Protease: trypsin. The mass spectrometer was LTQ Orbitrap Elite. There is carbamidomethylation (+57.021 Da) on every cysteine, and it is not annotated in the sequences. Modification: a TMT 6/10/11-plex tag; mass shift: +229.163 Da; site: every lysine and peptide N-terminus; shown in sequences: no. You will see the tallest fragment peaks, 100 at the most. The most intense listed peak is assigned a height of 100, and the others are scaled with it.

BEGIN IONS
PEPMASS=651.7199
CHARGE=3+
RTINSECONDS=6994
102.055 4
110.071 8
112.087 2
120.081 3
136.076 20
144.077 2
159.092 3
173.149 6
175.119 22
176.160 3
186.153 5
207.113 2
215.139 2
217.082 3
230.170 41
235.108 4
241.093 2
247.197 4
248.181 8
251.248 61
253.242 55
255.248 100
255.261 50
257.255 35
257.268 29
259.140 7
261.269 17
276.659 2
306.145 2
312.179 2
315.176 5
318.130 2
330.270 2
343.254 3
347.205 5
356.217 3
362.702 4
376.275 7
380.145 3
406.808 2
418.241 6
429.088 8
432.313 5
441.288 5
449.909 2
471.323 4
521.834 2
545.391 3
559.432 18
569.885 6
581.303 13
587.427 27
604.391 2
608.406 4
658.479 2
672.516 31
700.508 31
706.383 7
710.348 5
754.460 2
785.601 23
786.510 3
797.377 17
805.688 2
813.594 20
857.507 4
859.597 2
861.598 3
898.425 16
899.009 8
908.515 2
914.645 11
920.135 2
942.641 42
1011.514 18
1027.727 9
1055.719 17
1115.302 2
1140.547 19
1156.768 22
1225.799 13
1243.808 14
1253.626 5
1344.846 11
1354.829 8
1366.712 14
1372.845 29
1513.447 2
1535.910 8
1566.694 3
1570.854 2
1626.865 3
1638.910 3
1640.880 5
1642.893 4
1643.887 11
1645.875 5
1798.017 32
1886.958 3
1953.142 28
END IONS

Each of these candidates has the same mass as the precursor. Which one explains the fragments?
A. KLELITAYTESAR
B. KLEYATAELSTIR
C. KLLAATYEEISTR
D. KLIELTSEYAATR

Option: D; peptide: KLIELTSEYAATR. Tally of matched b and y ions: 11 for A, 5 for B, 7 for C and 20 for D.

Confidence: 0.99
Ions assigned: 175.119 (y1); 347.205 (y3); 418.241 (y4); 581.303 (y5); 710.348 (y6); 797.377 (y7); 898.425 (y8); 1011.514 (y9); 1140.547 (y10); 1253.626 (y11); 1366.712 (y12); 587.427 (b1); 700.508 (b2); 813.594 (b3); 942.641 (b4); 1055.719 (b5); 1156.768 (b6); 1243.808 (b7); 1372.845 (b8); 1535.910 (b9); 259.140 (y2-NH3); 569.885 (b6-H2O^2+); 1225.799 (b7-H2O); 1354.829 (b8-H2O); 559.432 (a1); 672.516 (a2); 785.601 (a3); 914.645 (a4); 1027.727 (a5); 1344.846 (a8); 1953.142 (prec); 207.113 (int YA-CO); 215.139 (int LT); 217.082 (int SE); 235.108 (int YA); 306.145 (int YAA); 318.130 (int TSE); 356.217 (int LIE); 380.145 (int SEY); 102.055 (immonium E); 112.087 (immonium R-NH3); 136.076 (immonium Y); 230.170 (whole tag)